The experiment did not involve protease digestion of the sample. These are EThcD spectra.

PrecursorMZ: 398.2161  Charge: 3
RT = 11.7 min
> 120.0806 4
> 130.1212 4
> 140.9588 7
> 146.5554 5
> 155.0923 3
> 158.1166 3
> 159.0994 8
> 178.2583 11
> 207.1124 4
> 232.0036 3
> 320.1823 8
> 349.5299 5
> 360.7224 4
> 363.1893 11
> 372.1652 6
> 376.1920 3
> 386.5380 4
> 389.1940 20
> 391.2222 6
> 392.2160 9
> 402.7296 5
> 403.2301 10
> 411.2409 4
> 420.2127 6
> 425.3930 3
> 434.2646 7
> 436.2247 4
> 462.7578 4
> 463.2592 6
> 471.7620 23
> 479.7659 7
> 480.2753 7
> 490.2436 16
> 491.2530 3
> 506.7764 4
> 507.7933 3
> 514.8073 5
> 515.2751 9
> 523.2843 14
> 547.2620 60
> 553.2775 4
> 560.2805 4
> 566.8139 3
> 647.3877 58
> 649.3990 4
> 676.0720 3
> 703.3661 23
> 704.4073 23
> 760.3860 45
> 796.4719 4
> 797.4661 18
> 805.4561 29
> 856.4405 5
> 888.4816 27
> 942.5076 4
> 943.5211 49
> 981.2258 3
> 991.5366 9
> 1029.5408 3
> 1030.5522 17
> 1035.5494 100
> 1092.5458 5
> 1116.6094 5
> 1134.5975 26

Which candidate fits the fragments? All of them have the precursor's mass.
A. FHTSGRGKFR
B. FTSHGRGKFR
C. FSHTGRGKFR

Chosen: C (FSHTGRGKFR). Matched b, y, c and z ion counts: 15 for A, 15 for B and 23 for C.

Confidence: 99%
Matched peaks: y(6)++ 360.72 | y(7)++ 411.24 | y(8)++ 479.77 | y(8)+++ 320.18 | y(9)++ 523.28 | z(1) 159.10 | z(3) 434.26 | z(5) 647.39 | z(6) 704.41 | z(7) 805.46 | z(7)++ 403.23 | z(8) 942.51 | z(8)++ 471.76 | z(9) 1029.54 | z(9)++ 515.28 | b(3) 372.17 | b(8)++ 436.22 | c(3) 389.19 | c(4) 490.24 | c(5) 547.26 | c(6) 703.37 | c(7) 760.39 | c(8) 888.48 | c(9) 1035.55 | y(7)-NH3++ 402.73 | z(8)+H 943.52 | z(9)+H 1030.55 | a(2) 207.11 | p-H2O+++ 392.22 | F immonium 120.08